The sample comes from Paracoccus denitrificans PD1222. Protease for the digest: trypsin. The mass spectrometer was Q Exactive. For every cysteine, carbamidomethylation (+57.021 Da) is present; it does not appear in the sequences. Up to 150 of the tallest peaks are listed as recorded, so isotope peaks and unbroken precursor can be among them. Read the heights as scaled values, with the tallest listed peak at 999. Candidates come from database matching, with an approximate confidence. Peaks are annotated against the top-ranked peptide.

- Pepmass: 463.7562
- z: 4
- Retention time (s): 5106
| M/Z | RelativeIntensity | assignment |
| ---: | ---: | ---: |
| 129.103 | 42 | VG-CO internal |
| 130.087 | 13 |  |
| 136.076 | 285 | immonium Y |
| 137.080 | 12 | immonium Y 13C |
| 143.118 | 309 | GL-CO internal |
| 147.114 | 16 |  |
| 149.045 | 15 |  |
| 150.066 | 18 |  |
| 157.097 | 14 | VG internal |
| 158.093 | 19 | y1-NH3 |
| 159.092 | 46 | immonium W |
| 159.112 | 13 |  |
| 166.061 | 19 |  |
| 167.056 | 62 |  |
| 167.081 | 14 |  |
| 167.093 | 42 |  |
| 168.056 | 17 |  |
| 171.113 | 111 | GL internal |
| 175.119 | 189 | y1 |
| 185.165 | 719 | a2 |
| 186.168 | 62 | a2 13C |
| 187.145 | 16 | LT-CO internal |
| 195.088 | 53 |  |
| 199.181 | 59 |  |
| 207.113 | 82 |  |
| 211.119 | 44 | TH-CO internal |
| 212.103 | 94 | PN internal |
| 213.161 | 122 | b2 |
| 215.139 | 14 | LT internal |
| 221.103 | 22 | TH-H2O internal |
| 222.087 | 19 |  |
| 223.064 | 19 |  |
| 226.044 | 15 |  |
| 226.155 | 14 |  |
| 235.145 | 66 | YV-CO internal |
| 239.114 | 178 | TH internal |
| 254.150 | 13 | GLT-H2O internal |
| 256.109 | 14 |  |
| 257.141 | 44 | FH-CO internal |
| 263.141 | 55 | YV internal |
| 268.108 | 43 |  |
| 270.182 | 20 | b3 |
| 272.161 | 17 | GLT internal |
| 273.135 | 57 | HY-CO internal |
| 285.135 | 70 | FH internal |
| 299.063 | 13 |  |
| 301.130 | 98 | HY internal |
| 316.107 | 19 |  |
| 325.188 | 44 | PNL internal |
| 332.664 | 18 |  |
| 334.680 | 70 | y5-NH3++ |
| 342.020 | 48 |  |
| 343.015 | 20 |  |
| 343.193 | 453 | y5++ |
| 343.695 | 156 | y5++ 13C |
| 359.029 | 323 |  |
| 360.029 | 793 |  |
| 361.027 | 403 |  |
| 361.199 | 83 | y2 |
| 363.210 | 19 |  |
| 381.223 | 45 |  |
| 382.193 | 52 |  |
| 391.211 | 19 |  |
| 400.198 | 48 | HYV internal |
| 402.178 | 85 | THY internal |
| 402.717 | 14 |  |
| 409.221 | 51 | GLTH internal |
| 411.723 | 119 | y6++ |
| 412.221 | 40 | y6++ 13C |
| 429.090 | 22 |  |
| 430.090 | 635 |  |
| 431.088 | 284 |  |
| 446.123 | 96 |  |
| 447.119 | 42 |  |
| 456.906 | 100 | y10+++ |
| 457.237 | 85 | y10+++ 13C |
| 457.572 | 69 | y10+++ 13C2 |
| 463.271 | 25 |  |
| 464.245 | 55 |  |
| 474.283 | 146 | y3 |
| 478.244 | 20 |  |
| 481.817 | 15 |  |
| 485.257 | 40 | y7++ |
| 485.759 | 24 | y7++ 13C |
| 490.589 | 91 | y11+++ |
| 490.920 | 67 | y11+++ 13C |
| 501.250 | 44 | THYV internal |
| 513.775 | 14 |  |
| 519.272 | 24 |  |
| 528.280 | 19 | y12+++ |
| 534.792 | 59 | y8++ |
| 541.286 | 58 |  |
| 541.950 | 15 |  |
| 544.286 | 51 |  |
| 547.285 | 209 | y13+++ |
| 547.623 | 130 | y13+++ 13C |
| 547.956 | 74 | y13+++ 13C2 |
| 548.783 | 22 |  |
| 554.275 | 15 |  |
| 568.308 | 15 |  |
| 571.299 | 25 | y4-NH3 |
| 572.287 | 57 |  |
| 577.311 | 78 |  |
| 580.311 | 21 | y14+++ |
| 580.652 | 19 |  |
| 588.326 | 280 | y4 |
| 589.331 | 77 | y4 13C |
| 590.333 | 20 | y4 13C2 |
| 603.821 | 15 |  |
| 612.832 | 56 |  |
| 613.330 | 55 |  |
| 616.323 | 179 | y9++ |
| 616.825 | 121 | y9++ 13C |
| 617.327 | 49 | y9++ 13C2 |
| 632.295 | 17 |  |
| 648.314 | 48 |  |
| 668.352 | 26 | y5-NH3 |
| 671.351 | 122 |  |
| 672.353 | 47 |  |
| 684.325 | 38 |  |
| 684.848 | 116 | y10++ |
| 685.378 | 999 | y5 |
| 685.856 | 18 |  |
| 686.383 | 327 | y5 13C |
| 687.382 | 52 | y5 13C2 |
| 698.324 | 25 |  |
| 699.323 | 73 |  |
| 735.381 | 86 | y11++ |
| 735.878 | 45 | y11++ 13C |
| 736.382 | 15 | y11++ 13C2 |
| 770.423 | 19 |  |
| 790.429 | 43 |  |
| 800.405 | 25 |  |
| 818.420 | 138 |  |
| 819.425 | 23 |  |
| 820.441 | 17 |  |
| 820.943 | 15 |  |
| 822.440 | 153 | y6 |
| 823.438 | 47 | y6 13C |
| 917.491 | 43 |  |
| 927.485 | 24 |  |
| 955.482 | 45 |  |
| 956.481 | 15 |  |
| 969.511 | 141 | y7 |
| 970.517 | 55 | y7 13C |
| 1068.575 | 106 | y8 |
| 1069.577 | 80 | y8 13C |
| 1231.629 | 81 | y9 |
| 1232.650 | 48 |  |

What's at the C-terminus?
The residue is arginine (R).

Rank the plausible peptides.
LVGLTHYVFHPNLWR (prob. 99%)